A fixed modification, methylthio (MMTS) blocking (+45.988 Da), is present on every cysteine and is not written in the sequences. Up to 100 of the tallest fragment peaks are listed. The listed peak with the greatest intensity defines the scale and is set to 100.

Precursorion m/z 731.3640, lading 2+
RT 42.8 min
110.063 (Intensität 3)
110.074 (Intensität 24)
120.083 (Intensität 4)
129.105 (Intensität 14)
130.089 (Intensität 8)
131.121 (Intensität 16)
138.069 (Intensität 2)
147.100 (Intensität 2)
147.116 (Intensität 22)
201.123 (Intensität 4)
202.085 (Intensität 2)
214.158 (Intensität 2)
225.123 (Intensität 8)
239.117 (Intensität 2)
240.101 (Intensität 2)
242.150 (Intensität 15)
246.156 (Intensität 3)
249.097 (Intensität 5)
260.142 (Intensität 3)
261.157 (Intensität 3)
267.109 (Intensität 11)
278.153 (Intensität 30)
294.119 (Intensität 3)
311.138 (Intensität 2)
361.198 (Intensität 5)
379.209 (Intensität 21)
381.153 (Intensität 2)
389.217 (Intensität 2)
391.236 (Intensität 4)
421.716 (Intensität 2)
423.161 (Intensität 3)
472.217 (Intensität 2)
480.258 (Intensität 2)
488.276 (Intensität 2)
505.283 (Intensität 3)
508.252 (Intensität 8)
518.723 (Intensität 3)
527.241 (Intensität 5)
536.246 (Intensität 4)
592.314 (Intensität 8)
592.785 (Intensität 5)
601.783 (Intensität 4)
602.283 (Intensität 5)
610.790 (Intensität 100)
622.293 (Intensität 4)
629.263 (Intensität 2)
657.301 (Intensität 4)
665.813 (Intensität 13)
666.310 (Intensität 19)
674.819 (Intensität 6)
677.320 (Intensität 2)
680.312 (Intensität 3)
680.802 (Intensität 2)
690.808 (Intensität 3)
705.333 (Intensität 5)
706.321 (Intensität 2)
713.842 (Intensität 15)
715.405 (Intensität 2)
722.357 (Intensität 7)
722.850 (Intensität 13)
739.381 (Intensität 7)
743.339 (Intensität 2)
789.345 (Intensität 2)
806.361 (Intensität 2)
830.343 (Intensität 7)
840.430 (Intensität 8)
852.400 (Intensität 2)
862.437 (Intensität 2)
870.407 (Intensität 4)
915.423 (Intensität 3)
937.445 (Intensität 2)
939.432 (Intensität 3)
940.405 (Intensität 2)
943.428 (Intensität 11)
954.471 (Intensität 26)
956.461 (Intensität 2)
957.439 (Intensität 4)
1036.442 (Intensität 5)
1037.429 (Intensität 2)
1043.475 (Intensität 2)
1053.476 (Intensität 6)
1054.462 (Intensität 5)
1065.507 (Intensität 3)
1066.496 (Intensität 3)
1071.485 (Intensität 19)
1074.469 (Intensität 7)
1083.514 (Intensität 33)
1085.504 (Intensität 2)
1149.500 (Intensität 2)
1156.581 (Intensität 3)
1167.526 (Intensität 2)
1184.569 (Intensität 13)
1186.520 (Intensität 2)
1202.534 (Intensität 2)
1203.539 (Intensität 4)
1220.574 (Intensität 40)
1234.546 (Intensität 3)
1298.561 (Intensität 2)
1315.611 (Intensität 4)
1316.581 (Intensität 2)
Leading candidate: LQHENTFSNIMK
How sure: near certain
Formula: C63H100N18O20S
Precursor error: +3.6 ppm
Taxon: Rattus norvegicus
Observed mass: 1460.713 Da
Order not shown by the fragments: none
Assignments: 214.158 = a2, 225.123 = b2-NH3, 242.150 = b2, 249.097 = int. HE-H2O, 260.142 = y2-H2O, 267.109 = int. HE, 278.153 = y2, 361.198 = b3-H2O, 379.209 = b3, 381.153 = int. HEN, 391.236 = y3, 480.258 = a4, 505.283 = y4, 508.252 = b4, 527.241 = b9-H2O²⁺, 536.246 = b9²⁺, 592.314 = y5, 592.785 = b10²⁺, 601.783 = y10-H2O²⁺, 602.283 = y10-NH3²⁺, 610.790 = y10²⁺, 622.293 = b5, 665.813 = y11-H2O²⁺, 666.310 = y11-NH3²⁺, 674.819 = y11²⁺, 705.333 = b6-H2O, 706.321 = b6-NH3, 722.357 = parent-H2O²⁺, 722.850 = parent-NH3²⁺, 739.381 = y6, 840.430 = y7, 852.400 = b7-H2O, 870.407 = b7, 937.445 = y8-NH3, 939.432 = b8-H2O, 954.471 = y8, 957.439 = b8, 1053.476 = b9-H2O, 1054.462 = b9-NH3, 1065.507 = y9-H2O, 1066.496 = y9-NH3, 1071.485 = b9, 1083.514 = y9, 1156.581 = a10, 1184.569 = b10, 1203.539 = y10-NH3, 1220.574 = y10, 1315.611 = b11

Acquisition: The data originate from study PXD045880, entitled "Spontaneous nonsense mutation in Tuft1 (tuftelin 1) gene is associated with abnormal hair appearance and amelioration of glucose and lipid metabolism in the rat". organism=Rattus norvegicus. Conditions of this sample: strain: BXH6 recombinant inbred; material: liver; genotype: Tuft1 nonsense mutant. The digest was prepared with trypsin. Acquisition details: instrument Orbitrap Exploris 480, fragmentation HCD.